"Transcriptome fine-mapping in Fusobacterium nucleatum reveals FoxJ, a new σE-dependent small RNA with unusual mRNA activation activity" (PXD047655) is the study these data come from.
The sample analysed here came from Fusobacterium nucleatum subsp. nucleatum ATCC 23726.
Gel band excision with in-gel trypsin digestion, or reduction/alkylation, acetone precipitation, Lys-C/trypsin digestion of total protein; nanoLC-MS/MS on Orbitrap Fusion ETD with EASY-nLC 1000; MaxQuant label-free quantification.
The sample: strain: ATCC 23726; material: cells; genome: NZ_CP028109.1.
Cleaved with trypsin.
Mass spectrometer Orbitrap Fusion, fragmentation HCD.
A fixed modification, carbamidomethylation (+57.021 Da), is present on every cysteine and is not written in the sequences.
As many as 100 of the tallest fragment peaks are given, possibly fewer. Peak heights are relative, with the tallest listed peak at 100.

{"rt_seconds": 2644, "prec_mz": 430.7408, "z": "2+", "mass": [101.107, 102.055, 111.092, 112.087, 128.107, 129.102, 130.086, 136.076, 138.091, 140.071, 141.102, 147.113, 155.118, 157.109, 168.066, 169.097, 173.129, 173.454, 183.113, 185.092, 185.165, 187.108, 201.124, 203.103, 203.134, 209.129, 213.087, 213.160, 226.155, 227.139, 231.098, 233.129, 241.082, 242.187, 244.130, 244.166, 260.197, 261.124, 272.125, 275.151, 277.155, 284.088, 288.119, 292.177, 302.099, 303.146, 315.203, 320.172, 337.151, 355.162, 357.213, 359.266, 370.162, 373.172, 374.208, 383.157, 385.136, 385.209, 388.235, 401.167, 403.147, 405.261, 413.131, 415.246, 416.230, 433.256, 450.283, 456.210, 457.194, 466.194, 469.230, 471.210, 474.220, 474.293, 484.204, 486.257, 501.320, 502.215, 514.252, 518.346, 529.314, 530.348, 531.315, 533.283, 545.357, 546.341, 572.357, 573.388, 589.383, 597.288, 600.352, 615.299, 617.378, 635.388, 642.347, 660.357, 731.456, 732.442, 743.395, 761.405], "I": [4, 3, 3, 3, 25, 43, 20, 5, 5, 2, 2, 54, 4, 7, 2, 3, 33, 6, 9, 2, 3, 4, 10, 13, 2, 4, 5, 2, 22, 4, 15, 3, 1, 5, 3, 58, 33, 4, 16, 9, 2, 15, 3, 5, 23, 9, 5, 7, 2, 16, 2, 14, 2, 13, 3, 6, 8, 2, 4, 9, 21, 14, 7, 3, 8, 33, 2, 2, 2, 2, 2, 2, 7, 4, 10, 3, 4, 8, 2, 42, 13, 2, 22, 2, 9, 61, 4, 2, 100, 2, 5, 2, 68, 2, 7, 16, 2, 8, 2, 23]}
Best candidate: VTEGDVLK
Reliability: 99%
Mods: none; Monoisotopic mass: 859.4651 Da; Precursor mass error: +2.3 ppm; Share of listed intensity explained: 37%
Peak labels: y1 (147.113) | y1-H2O (129.102) | a2 (173.129) | y2 (260.197) | internal EGD (302.099) | y7 (761.405) | y5 (531.315) | internal TEGD (403.147) | y1-NH3 (130.086) | y6 (660.357) | internal GDV (272.125) | internal EGD-H2O (284.088) | y3 (359.266) | b5-H2O (484.204) | b2 (201.124) | b2-H2O (183.113) | internal EGDV (401.167) | b5 (502.215) | a5 (474.220) | y6-H2O (642.347) | y2-H2O (242.187) | immonium K (101.107) | y4 (474.293) | immonium E (102.055) | internal TEG (288.119) | y7-H2O (743.395) | internal GDVL (385.209)
Likely interfering peptide: RYILAPK, charge 2, m/z 430.77; its peaks: y2 (244.166) | y3 (315.203) | b2 (320.172) | b3 (433.256) | b4 (546.341) | b5 (617.378)